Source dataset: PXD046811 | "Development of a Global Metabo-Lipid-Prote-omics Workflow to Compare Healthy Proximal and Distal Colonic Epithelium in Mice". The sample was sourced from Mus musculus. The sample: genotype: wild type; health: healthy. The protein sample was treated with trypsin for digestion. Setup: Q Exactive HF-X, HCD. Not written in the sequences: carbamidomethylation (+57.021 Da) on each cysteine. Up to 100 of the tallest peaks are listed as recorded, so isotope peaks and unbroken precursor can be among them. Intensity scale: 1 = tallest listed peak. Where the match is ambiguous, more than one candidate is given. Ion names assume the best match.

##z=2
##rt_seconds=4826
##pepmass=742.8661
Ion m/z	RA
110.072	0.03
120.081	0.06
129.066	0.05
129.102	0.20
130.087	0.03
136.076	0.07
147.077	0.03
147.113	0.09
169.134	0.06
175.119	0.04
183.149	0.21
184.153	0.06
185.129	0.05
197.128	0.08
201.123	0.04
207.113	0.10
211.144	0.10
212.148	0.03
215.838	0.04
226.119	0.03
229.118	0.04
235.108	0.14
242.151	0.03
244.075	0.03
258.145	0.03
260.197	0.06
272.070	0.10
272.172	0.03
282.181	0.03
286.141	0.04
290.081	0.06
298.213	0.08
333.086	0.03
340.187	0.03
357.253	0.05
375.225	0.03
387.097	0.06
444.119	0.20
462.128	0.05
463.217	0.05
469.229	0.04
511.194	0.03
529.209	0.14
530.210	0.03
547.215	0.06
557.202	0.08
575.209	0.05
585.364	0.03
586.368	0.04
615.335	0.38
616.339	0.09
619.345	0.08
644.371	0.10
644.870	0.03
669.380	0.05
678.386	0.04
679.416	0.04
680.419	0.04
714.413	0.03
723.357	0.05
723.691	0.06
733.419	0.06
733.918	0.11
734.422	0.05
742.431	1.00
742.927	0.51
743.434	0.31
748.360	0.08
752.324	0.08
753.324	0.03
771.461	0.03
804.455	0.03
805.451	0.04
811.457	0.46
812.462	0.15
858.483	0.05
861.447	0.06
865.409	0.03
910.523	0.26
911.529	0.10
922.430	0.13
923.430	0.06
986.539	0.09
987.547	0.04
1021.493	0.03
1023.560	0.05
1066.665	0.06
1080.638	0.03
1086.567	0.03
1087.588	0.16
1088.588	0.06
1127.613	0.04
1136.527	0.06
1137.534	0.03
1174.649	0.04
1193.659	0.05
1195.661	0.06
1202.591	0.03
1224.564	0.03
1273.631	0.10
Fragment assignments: y(1) +K = 147.113, y(5) = 615.335, y(6) +V = 714.413, y(7) +P = 811.457, y(8) +V = 910.523, y(10) +GI = 1080.638, y(11) +D = 1195.661, b(2) +EC = 290.081, b(4) +DG = 462.128, b(5) +I = 575.209, y(1)-H2O = 129.102, y(1)-NH3 = 130.087, y(2)-H2O = 258.145, b(2)-H2O = 272.070, b(3)-H2O = 387.097, b(4)-H2O = 444.119, b(5)-H2O = 557.202, a(5) = 547.215, internal-DGI = 286.141, internal-CDG = 333.086, internal-PLE = 340.187, internal-PLEE = 469.229, y(5) isotope = 616.339, y(7) isotope = 812.462, y(8) isotope = 911.529
Putative IDs: {"ECDGIVPVPLEEK": "99%"}
PTMs: only the fixed ones
Monoisotopic mass: 1483.7228 Da
Share of listed intensity explained: 31%
Bond coverage: 8 of 12
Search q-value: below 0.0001
Source protein: Small ribosomal subunit protein bS6m (Mrps6, P58064)
Protein positions: 104-116
Organism: Mus musculus
Residues whose order the peaks leave open: E1-C2, P9-E12
Probably co-isolated: LALVTGASGGIGAAVAR, 2+, precursor 742.43. Ions: y(1) = 175.119, b(2) = 185.129, b(3) = 298.213, y(10) = 858.483, y(12) = 986.539, y(13) = 1087.588